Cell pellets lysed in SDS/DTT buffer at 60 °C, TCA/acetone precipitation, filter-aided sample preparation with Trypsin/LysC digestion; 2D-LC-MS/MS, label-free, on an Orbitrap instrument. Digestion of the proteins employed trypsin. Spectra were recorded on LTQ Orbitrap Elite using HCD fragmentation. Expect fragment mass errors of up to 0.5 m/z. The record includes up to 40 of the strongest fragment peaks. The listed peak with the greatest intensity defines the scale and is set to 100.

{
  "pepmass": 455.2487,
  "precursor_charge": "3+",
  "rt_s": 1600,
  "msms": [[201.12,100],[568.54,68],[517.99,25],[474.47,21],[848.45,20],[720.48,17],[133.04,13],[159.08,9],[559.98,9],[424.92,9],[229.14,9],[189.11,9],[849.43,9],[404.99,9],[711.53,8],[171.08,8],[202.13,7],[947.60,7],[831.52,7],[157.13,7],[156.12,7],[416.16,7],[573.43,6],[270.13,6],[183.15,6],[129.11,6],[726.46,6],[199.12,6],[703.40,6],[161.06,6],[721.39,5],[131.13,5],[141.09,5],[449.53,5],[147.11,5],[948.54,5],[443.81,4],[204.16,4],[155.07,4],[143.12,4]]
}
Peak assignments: a2+ 201.12, y10++ 568.54, y9++ 517.99, y8++ or b8++ 474.47, y7+ 848.45, y6+ 720.48, y7++ 424.92, b2+ 229.14, y7+ isotope 849.43, y7-NH3+ 831.52, y5+ 573.43, y1-H2O+ 129.11, y6-NH3+ 703.40, y6+ isotope 721.39, y1+ 147.11, y2+ 204.16
Potential peptides: {"DITSVQFRVNGK": "99%"}
Molecular formula: C59H98N18O19
Theoretical neutral mass: 1362.7256 Da
Bond coverage: 7 of 11
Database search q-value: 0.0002
Source protein: Cytochrome b5 (Ccel_0362, B8I5T0)
Position in protein: 160-171
Neutral mass: 1362.724 Da
Residues whose order the peaks leave open: D1-I2, S4-V5, R8-N10